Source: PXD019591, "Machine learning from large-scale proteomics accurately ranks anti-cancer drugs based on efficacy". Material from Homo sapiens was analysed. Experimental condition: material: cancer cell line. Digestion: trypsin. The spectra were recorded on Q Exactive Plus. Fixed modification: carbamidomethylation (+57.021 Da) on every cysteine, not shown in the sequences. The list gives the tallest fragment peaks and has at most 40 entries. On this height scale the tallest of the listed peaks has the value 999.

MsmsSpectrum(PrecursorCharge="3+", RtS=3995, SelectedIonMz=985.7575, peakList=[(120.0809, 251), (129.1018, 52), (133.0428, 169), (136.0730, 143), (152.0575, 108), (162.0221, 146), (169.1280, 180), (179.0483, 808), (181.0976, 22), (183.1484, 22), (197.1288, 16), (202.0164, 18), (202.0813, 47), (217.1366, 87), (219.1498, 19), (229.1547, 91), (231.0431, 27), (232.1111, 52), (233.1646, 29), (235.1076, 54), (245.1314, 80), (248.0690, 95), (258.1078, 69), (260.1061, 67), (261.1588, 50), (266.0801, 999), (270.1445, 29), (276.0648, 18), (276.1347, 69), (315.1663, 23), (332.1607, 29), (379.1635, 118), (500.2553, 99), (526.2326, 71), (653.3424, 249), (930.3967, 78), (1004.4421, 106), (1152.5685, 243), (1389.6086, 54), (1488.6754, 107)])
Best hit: LMSNLDSNRDNEVDFQEYCVFLSC (90%)
PTMs: only the fixed ones
Theoretical neutral mass: 2954.2521 Da
Error: -0.5 ppm
Bonds covered: 9 of 23
Source protein: Protein S100-A4 (S100A4, P26447)
Position in protein: 58-81
Protein's organism: Homo sapiens
Observed mass: 2954.251 Da
Order not fixed by the main ion series: L1-M2, N4-E12, D14-E17, Y18-V20
Annotated peaks: 120.0809 (Imm-F), 133.0428 (Imm-C(cam)), 136.0730 (Imm-Y), 179.0483 (y1+), 202.0813 (int SN), 217.1366 (a2+), 232.1111 (int CV-CO), 233.1646 (int FL-CO), 245.1314 (b2+), 248.0690 (y2-H2O+), 258.1078 (int QE), 260.1061 (int CV), 261.1588 (int FL), 266.0801 (y2+), 276.1347 (int FQ), 315.1663 (int SNL), 332.1607 (b3+), 379.1635 (y3+), 526.2326 (y4+), 1004.4421 (b17++), 1389.6086 (b12+), 1488.6754 (b13+)